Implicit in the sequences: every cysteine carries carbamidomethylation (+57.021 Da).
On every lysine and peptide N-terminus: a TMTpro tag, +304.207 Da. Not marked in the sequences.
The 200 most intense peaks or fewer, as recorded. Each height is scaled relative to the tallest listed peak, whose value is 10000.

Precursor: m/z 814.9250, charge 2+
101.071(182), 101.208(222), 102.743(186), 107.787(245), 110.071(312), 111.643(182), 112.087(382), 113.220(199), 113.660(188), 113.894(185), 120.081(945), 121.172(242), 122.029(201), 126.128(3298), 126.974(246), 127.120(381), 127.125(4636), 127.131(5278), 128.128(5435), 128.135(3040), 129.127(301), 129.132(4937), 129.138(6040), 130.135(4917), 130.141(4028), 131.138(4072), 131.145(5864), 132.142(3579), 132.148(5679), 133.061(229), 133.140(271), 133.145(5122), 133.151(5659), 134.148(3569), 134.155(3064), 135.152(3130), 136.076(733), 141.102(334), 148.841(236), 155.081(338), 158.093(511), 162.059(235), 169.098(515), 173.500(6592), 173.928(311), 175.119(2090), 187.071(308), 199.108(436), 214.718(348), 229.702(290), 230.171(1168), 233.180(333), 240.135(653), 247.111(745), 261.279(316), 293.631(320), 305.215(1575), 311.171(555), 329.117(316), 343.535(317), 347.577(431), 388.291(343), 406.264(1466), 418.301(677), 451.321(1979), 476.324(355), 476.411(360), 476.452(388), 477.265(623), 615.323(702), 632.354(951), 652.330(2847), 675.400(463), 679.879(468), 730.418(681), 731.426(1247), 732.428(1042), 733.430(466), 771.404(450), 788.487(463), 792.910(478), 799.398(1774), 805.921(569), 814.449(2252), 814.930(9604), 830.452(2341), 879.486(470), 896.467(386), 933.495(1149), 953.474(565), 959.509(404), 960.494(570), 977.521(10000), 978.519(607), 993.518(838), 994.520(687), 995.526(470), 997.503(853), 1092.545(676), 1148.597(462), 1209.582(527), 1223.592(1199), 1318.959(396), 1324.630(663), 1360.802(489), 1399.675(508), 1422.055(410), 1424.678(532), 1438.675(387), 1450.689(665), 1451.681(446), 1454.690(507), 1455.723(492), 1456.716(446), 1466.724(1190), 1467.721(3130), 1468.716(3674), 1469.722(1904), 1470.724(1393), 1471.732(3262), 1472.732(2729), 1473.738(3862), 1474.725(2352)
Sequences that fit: {"TMDFPTPAAAFR": "almost certain"}
Error: +0.1 ppm
Matched intensity: 66%
Bond coverage: 6 of 11
Protein match: NFU1 iron-sulfur cluster scaffold homolog, mitochondrial (Nfu1, Q9QZ23)
Taxon: Mus musculus
Order not shown by the fragments: P5-T6, P7-F11
Matched peaks:
imm(R-NH3): 112.09
imm(F): 120.08
tag reporter: 126.13
tag reporter: 127.12
tag reporter: 127.13
tag reporter: 127.13
tag reporter: 128.13
tag reporter: 128.14
tag reporter: 129.13
tag reporter: 129.13
tag reporter: 129.14
tag reporter: 130.14
tag reporter: 130.14
tag reporter: 131.14
tag reporter: 131.15
tag reporter: 132.14
tag reporter: 132.15
tag reporter: 133.14
tag reporter: 133.15
tag reporter: 133.15
tag reporter: 134.15
tag reporter: 134.16
tag reporter: 135.15
y1-NH3: 158.09
y1: 175.12
internal PAA: 240.14
cleaved tag: 305.22
internal PAAA: 311.17
b1: 406.26
y6-NH3: 615.32
y6: 632.35
b3: 652.33
a4: 771.40
b4: 799.40
precursor-H2O²⁺: 805.92
precursor²⁺: 814.93
y8: 830.45
y9-H2O: 959.51
y9-NH3: 960.49
y9: 977.52
y9 M+1: 978.52
b6: 997.50
y10: 1092.55
y11: 1223.59

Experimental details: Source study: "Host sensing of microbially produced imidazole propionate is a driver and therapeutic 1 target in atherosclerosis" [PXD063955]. The sample was prepared from Mus musculus. Cells lysed in 2% SDS/TCEP buffer with protease and phosphatase inhibitors, boiled, clarified; protein digested and analysed by LC-MS/MS on an Orbitrap Fusion, likely isobaric-labelled multiplexes with peptide fractions. Proteins were subjected to digestion with trypsin. Data were collected with HCD fragmentation on Orbitrap Fusion.